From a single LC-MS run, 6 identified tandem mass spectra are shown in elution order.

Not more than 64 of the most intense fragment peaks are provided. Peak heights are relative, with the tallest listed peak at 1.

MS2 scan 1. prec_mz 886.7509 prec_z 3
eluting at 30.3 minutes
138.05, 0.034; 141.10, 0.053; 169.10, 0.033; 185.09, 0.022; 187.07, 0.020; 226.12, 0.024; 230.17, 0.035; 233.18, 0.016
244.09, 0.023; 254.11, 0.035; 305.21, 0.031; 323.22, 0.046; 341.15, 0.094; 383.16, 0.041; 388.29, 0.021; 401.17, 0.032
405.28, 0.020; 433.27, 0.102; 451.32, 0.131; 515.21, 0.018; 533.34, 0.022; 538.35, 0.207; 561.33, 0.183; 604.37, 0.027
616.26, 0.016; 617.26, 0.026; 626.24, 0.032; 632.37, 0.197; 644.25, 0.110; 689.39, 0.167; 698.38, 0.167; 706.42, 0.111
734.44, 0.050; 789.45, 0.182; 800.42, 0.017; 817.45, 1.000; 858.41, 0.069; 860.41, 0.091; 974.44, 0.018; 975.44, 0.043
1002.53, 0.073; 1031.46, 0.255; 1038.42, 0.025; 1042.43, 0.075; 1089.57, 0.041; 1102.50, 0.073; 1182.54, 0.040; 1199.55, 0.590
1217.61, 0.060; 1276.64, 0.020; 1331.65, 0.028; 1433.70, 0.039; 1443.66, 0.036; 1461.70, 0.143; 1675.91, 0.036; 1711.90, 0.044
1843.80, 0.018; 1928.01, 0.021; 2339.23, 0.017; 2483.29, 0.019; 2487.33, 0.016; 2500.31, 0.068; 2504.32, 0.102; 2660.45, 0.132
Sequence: [+304.2071]-QQAGQPSSEGGEPAGDC[+57.0215]C[+57.0215]SK[+304.2071], near certain
Interpreted peaks:
141.10	int(PA-28)
169.10	int(PA)
185.09	int(PS)
187.07	int(EG)
226.12	int(QP)
244.09	int(EGG)
305.21	tag ion
341.15	int(GGEP)
401.17	int(PSSE)
405.28	a1
433.27	b1
451.32	y1
515.21	int(PSSEGG)
533.34	a2
538.35	y2
561.33	b2
604.37	a3
632.37	b3
689.39	b4
698.38	y3
789.45	a5
800.42	b5-17
817.45	b5
858.41	y4
1217.61	b9
1331.65	b11
1443.66	b12-17

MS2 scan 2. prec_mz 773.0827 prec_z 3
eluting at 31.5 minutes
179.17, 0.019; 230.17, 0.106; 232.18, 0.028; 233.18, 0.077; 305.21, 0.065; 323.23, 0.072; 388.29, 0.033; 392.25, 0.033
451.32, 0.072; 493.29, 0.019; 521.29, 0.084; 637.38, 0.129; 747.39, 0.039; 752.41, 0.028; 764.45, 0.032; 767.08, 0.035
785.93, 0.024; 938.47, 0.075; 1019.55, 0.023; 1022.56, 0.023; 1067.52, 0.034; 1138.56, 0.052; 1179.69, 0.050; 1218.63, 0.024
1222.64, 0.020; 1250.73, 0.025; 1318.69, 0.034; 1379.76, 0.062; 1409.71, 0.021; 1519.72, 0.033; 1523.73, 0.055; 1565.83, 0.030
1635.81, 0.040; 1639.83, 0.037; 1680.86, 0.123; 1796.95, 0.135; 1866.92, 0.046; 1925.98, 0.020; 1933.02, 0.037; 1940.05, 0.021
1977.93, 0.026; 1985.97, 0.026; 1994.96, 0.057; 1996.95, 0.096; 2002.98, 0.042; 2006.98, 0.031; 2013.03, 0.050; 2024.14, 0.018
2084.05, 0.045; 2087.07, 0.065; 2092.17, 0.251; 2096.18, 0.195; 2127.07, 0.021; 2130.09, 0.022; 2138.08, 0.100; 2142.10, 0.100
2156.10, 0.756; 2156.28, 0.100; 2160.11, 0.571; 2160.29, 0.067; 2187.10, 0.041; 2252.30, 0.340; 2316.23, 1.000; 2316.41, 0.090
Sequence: [+304.2071]-SEPEK[+304.2071]AEGEDGEK[+304.2071], near certain
Interpreted peaks:
305.21	tag ion
392.25	b1
451.32	y1
493.29	a2
521.29	b2
637.38	y3
747.39	b4
752.41	y4
767.08	parent-18(3+)
785.93	y9(2+)
938.47	y6
1067.52	y7
1138.56	y8
1179.69	b5
1250.73	b6
1379.76	b7
1565.83	b9
1680.86	b10
1796.95	y11
1866.92	b12
1925.98	y12

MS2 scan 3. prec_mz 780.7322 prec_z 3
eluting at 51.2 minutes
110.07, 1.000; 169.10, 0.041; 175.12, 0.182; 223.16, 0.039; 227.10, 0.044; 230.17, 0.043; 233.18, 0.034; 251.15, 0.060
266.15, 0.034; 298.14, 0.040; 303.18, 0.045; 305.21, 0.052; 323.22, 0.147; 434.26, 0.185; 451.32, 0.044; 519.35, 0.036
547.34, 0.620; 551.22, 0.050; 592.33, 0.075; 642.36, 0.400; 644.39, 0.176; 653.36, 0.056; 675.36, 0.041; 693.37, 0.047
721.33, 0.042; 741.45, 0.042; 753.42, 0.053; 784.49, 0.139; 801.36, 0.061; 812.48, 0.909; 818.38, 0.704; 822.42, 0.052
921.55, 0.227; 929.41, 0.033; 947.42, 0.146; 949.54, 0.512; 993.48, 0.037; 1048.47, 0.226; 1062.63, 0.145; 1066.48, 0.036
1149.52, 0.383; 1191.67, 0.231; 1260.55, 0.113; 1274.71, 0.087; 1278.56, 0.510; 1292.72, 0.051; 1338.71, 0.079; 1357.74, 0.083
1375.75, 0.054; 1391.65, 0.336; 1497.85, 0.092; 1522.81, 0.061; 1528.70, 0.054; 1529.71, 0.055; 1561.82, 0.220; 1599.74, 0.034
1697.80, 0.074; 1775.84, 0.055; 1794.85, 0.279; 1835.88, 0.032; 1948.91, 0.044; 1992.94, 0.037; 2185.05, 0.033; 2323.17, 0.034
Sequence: [+304.2071]-ELPPAHLETTEPAVTC[+57.0215]DR, near certain
Interpreted peaks:
110.07	imm H
169.10	int(PA)
175.12	y1
223.16	int(HL-28)
227.10	int(EP)
251.15	int(HL)
266.15	int(PPA)
298.14	int(EPA)
305.21	tag ion
434.26	b1
519.35	a2
547.34	b2
551.22	y4
644.39	b3
721.33	y6
741.45	b4
784.49	a5
801.36	y7-17
812.48	b5
818.38	y7
921.55	a6
929.41	y8-18
947.42	y8
949.54	b6
1048.47	y9
1062.63	b7
1149.52	y10
1191.67	b8
1260.55	y11-18
1274.71	b9-18
1278.56	y11
1292.72	b9
1375.75	b10-18
1391.65	y12
1522.81	b11
1528.70	y13
1529.71	y13+i
1599.74	y14
1775.84	y16-18

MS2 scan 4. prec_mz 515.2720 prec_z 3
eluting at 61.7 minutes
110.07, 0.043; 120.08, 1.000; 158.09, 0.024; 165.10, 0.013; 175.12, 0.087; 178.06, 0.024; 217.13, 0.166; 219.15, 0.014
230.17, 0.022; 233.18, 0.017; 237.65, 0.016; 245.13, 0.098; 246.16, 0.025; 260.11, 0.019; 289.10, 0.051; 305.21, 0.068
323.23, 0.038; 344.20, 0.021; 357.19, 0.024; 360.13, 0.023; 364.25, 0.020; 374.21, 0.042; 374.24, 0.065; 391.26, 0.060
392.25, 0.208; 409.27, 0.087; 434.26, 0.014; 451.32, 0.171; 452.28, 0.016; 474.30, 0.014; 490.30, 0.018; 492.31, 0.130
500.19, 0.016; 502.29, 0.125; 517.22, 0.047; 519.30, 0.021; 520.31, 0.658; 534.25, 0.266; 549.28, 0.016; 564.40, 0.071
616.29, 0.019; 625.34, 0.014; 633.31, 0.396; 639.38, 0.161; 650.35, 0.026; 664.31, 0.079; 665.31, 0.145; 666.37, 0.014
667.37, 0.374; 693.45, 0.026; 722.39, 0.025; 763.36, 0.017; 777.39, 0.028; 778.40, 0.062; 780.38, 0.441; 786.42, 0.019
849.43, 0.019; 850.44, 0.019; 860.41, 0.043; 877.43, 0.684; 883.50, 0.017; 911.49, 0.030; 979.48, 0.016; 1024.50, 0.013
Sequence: [+304.2071]-SQFPFVC[+57.0215]QAR, near certain
Interpreted peaks:
120.08	imm F
158.09	y1-17
175.12	y1
217.13	int(FP-28)
245.13	int(FP)
246.16	y2
260.11	int(VC[+57.0215])
289.10	int(C[+57.0215]Q)
305.21	tag ion
344.20	int(PFV)
357.19	y3-17
360.13	int(C[+57.0215]QA)
364.25	a1
374.21	y3
392.25	b1
492.31	a2
502.29	b2-18
517.22	y4-17
520.31	b2
534.25	y4
616.29	y5-17
633.31	y5
639.38	a3
650.35	b3-17
667.37	b3
763.36	y6-17
780.38	y6
860.41	y7-17
877.43	y7
883.50	a5
911.49	b5
1024.50	y8

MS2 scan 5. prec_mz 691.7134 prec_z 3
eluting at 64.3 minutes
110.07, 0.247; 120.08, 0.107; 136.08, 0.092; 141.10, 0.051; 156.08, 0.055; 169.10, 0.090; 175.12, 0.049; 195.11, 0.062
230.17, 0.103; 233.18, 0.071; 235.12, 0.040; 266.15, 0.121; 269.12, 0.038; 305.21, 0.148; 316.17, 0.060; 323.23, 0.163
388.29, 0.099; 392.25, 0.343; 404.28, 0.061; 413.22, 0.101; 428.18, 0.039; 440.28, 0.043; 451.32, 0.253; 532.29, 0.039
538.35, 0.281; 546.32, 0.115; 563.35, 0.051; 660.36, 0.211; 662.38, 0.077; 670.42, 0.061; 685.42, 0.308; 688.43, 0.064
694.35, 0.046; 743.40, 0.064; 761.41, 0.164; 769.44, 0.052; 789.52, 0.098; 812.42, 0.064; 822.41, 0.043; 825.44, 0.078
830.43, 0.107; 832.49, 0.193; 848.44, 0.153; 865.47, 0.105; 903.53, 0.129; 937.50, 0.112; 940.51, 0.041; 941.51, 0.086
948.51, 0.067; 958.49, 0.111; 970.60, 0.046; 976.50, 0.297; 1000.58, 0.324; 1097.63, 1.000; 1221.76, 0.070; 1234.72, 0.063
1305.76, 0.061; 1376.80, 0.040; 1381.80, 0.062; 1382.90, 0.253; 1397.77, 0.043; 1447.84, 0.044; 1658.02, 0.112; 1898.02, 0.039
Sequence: [+304.2071]-SPGNTSQPPAFFSK[+304.2071], near certain
Interpreted peaks:
120.08	imm F
141.10	int(PA-28)
169.10	int(PA)
195.11	int(PP)
266.15	int(PPA)
269.12	int(PGN)
305.21	tag ion
316.17	int(PAF)
392.25	b1
413.22	int(PPAF)
451.32	y1
538.35	y2
546.32	b3
660.36	b4
685.42	y3
743.40	b5-18
761.41	b5
830.43	b6-18
832.49	y4
848.44	b6
903.53	y5
948.51	a7
958.49	b7-18
976.50	b7
1000.58	y6
1097.63	y7

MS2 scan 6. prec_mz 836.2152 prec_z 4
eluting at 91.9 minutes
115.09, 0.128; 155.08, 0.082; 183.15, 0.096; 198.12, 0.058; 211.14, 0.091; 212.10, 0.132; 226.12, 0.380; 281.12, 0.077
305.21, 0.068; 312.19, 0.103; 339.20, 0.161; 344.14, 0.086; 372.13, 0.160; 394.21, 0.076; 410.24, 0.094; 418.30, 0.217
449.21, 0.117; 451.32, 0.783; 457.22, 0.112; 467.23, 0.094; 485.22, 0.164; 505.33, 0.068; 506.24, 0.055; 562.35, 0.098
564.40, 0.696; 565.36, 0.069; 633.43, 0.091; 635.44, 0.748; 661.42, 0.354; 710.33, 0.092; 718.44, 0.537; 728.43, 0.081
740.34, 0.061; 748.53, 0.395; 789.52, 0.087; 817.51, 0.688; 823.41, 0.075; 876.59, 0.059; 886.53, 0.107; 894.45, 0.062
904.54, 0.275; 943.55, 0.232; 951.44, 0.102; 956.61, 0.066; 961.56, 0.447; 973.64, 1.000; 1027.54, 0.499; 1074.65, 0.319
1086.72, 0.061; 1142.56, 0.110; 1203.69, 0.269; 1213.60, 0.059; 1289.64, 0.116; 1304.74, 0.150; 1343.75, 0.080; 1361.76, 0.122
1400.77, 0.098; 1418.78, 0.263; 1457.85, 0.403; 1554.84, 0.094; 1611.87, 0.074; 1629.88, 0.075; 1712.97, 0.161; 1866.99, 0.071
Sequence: [+304.2071]-ISGVGVSGLETGGPGGPGTPGGC[+57.0215]LPQLALK[+304.2071], near certain
Interpreted peaks:
155.08	int(GP)
183.15	int(LP-28)
198.12	int(PQ-28)
211.14	int(LP)
212.10	int(GGP)
226.12	int(PQ)
305.21	tag ion
339.20	int(LPQ)
372.13	int(PGGC[+57.0215])
410.24	int(PQLA)
418.30	b1
451.32	y1
467.23	int(PGGPGT)
485.22	int(PGGC[+57.0215]L)
505.33	b2
562.35	b3
564.40	y2
633.43	a4
635.44	y3
661.42	b4
718.44	b5
748.53	y4
789.52	a6
817.51	b6
876.59	y5
886.53	b7-18
904.54	b7
943.55	b8-18
956.61	y6-17
961.56	b8
973.64	y6
1074.65	b9
1086.72	y7
1203.69	b10
1304.74	b11
1343.75	b12-18
1361.76	b12
1400.77	b13-18
1418.78	b13
1457.85	y11
1554.84	b15-18
1611.87	b16-18
1629.88	b16
1712.97	y14
1866.99	b19-18

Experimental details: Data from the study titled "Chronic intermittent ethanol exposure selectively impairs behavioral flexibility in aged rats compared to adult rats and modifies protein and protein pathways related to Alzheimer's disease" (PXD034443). The sample derives from Rattus norvegicus. Sample details: material: hippocampus; time: aged (70 weeks old at start); tmt mix: ethanol gavage and water gavage rats; fraction: 12. Proteins were proteolysed with trypsin. Instrument | Q Exactive HF.